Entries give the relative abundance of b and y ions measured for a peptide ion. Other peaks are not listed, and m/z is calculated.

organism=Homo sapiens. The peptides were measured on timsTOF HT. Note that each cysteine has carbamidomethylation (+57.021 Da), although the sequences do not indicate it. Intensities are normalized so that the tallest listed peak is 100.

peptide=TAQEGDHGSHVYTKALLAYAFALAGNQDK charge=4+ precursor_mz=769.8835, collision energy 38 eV
390.20:34 "y3",
430.19:28 "b4",
487.21:22 "b5",
504.24:28 "y4",
510.71:38 "b10++",
560.24:43 "b11++",
561.26:78 "y5",
602.24:31 "b6",
632.30:98 "y6",
739.30:25 "b7",
745.38:100 "y7",
791.87:43 "b15++",
816.42:54 "y8",
848.41:20 "b16++",
883.35:49 "b9",
904.95:43 "b17++",
940.47:60 "b18++",
963.49:28 "y9",
1020.41:38 "b10",
1022.00:34 "b19++",
1034.53:18 "y10",
1057.52:32 "b20++",
1119.48:13 "b11",
1131.05:21 "b21++",
1166.57:29 "b22++",
1282.54:31 "b12"

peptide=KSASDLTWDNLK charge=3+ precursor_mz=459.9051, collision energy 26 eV
287.17:68 "b3",
374.24:78 "y3",
489.23:97 "b5",
489.27:96 "y4",
602.31:79 "b6",
675.35:100 "y5",
703.36:71 "b7",
776.39:83 "y6"

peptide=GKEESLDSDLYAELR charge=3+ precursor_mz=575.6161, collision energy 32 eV
288.20:65 "y2",
417.25:39 "y3",
444.21:100 "b4",
488.28:41 "y4",
651.35:58 "y5",
759.35:65 "b7",
764.43:60 "y6",
961.41:55 "b9",
1308.60:42 "b12"

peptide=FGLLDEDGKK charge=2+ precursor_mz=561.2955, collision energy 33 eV
205.10:5 "b2",
275.21:3 "y2",
318.18:15 "b3",
332.23:17 "y3",
431.27:2 "b4",
447.26:19 "y4",
546.29:1 "b5",
576.30:26 "y5",
675.33:2 "b6",
691.33:100 "y6",
790.36:3 "b7",
804.41:85 "y7",
847.38:1 "b8",
917.49:19 "y8",
974.52:38 "y9",
975.48:1 "b9"

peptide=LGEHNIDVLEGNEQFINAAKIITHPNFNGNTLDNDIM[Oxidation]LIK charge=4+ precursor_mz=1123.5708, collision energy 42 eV
373.28:53 "y3",
437.21:33 "b4",
520.32:48 "y4",
551.26:50 "b5",
633.40:34 "y5",
664.34:59 "b6",
681.85:57 "y12++",
774.87:70 "b14++",
779.37:48 "b7",
862.47:91 "y7",
878.44:41 "b8",
917.95:66 "y16++",
961.97:83 "b17++",
977.50:60 "y8",
1033.00:38 "b19++",
1037.01:88 "y18++",
1097.05:51 "b20++",
1120.56:67 "b10",
1150.09:52 "y20++",
1177.58:33 "b11",
1210.13:82 "b22++",
1342.20:100 "y24++",
1398.74:55 "y25++"

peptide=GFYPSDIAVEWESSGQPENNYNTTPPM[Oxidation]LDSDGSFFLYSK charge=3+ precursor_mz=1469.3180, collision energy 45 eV
368.16:37 "b3",
397.21:61 "y3",
510.29:46 "y4",
657.36:69 "y5",
780.36:50 "b7",
804.43:30 "y6",
860.40:100 "y15++",
950.46:56 "b9",
961.45:60 "y17++",
1150.54:29 "y10",
1327.09:45 "y23++"

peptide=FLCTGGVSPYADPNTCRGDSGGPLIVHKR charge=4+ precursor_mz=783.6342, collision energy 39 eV
261.16:29 "b2",
421.19:33 "b3",
440.27:42 "y3",
532.32:24 "y10++",
539.34:51 "y4",
636.28:18 "b6",
652.43:27 "y5",
735.35:27 "b7",
822.38:33 "b8",
883.96:37 "y16++",
932.48:24 "y17++",
976.61:23 "y9",
990.00:24 "y18++",
1025.52:48 "y19++",
1063.64:17 "y10",
1107.05:49 "y20++",
1155.57:100 "y21++",
1199.09:48 "y22++",
1268.56:31 "b12",
1305.65:54 "y25++",
1356.17:35 "y26++"

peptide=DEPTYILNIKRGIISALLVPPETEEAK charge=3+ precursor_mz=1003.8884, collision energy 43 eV
577.28:40 "y5",
672.37:65 "b11++",
706.33:60 "y6",
719.32:31 "b6",
757.42:69 "b13++",
803.38:66 "y7",
832.41:58 "b7",
857.48:51 "b15++",
893.00:62 "b16++",
900.43:100 "y8",
949.54:46 "b17++",
976.06:31 "y18++",
999.50:36 "y9",
1006.08:31 "b18++",
1055.62:99 "b19++",
1089.63:97 "y20++",
1112.58:36 "y10",
1146.17:71 "y21++",
1284.24:42 "y23++"

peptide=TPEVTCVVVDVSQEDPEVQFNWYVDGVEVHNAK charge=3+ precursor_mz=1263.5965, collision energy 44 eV
199.11:53 "b2",
328.15:42 "b3",
332.19:24 "y3",
427.22:27 "b4",
427.23:57 "y8++",
469.25:35 "y4",
528.27:54 "b5",
568.32:28 "y5",
615.81:61 "y11++",
688.30:49 "b6",
697.36:37 "y6",
708.85:53 "y12++",
765.87:22 "y13++",
787.37:17 "b7",
839.40:46 "y14++",
853.45:75 "y8",
886.43:61 "b8",
903.43:20 "y15++",
952.97:61 "y16++",
968.48:23 "y9",
985.50:45 "b9",
1017.49:27 "y17++",
1066.02:100 "y18++",
1067.55:46 "y10",
1100.53:28 "b10",
1123.53:19 "y19++",
1188.05:24 "y20++",
1199.60:42 "b11",
1230.61:20 "y11",
1252.08:20 "y21++",
1286.63:17 "b12",
1295.60:63 "y22++",
1345.13:31 "y23++",
1402.64:51 "y24++",
1416.69:23 "y12",
1452.18:57 "y25++",
1501.71:37 "y26++",
1530.73:25 "y13",
1543.73:40 "b14",
1551.25:34 "y27++",
1631.26:21 "y28++",
1658.76:27 "b15",
1681.79:17 "y29++"

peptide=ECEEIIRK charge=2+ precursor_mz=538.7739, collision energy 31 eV
290.08:22 "b2",
303.21:32 "y2",
416.30:49 "y3",
419.12:22 "b3",
529.38:73 "y4",
548.17:10 "b4",
658.42:100 "y5",
661.25:3 "b5",
774.33:4 "b6",
787.47:93 "y6",
930.43:10 "b7",
947.50:8 "y7"

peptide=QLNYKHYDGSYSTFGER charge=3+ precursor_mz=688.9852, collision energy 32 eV
304.16:11 "y2",
356.19:11 "b3",
361.18:24 "y3",
430.20:21 "y7++",
474.24:25 "b7++",
502.23:22 "y9++",
508.25:27 "y4",
519.26:28 "b4",
531.75:20 "b8++",
603.78:13 "b10++",
609.30:26 "y5",
641.27:19 "y11++",
685.31:18 "b11++",
696.33:100 "y6",
709.80:11 "y12++",
773.85:26 "y13++",
855.38:31 "y14++",
859.39:20 "y7",
881.40:17 "b15++",
912.40:21 "y15++",
946.43:17 "y8",
947.47:11 "b7",
968.94:10 "y16++",
1003.45:21 "y9",
1118.47:25 "y10",
1119.52:9 "b9",
1206.55:15 "b10",
1281.54:12 "y11"

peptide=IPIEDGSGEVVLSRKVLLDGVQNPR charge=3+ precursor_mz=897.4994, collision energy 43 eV
324.23:64 "b3",
453.27:100 "b4",
568.30:46 "b5",
625.32:38 "b6",
670.36:54 "y6",
712.35:40 "b7",
769.37:44 "b8",
785.39:26 "y7",
897.01:50 "b17++",
897.04:32 "y16++",
898.47:60 "y8",
990.07:72 "y18++",
1011.07:46 "b19++",
1033.59:40 "y19++",
1062.10:58 "y20++",
1119.61:62 "y21++",
1184.14:63 "y22++",
1240.68:38 "y23++",
1289.20:43 "y24++"

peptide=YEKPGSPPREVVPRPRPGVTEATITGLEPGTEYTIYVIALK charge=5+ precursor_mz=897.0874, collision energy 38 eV
259.63:27 "b4++",
657.37:62 "y11++",
706.45:100 "y6",
734.41:83 "y13++",
819.53:46 "y7",
920.58:41 "y8",
1083.64:53 "y9",
1212.69:89 "y10",
1313.74:30 "y11"